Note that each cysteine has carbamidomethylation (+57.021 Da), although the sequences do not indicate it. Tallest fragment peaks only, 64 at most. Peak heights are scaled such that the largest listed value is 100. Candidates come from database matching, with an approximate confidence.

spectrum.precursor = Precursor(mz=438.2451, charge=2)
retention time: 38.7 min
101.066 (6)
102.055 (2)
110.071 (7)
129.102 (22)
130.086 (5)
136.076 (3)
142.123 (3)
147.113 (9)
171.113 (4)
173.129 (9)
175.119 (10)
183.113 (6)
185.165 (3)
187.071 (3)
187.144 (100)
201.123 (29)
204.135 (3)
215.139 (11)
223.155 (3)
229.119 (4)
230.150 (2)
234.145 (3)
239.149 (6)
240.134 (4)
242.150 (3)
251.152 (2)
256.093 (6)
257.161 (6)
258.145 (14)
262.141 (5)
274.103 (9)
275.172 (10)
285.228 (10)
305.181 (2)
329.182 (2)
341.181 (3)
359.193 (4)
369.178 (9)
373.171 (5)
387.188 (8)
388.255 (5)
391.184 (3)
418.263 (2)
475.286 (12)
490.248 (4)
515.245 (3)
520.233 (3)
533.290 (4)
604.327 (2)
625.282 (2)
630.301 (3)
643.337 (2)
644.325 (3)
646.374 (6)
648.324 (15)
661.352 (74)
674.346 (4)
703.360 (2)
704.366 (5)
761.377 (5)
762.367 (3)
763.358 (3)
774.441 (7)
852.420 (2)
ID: TLGESLQK - very high, 99%
Mods: none
Chemical formula: C37H66N10O14
Monoisotopic mass: 874.4760 Da
Mass error: -0.4 ppm
Protein match: CHK kinase-like domain-containing protein (g.11591, A0A1B6FYP0)
Measured neutral mass: 874.476 Da
Ion assignments: immonium E (102.06) | y1-H2O+ (129.10) | y1-NH3+ (130.09) | y1+ (147.11) | internal-LG (171.11) | internal-SL-CO (173.13) | internal-SL-H2O (183.11) | internal-GE (187.07) | a2+ (187.14) | internal-SL (201.12) | b2+ (215.14) | internal-LQ (242.15) | internal-GES-H2O (256.09) | y2-H2O+ (257.16) | y2-NH3+ (258.15) | internal-GES (274.10) | y2+ (275.17) | internal-SLQ (329.18) | internal-LGES (387.19) | y3+ (388.26) | y4+ (475.29) | y5+ (604.33) | y6-H2O+ (643.34) | y6-NH3+ (644.33) | y6+ (661.35) | y7+ (774.44)

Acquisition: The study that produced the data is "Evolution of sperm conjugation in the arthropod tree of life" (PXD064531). Spermatostyles microdissected from seminal vesicles, sperm removed, solubilised in Laemmli buffer, separated by SDS-PAGE into 4 slices, in-gel trypsin digestion; nanoLC C18 90 min gradient on Orbitrap Fusion Lumos, data-dependent top-20 CID MS/MS. Sample details: organism: Cuerna striata; material: spermatostyles (pooled from several males); extract: SDS-PAGE gel slice, in-gel tryptic digest; fraction: gel slice 3. Peptides were generated by digestion with trypsin. The peptides were measured on Orbitrap Fusion Lumos.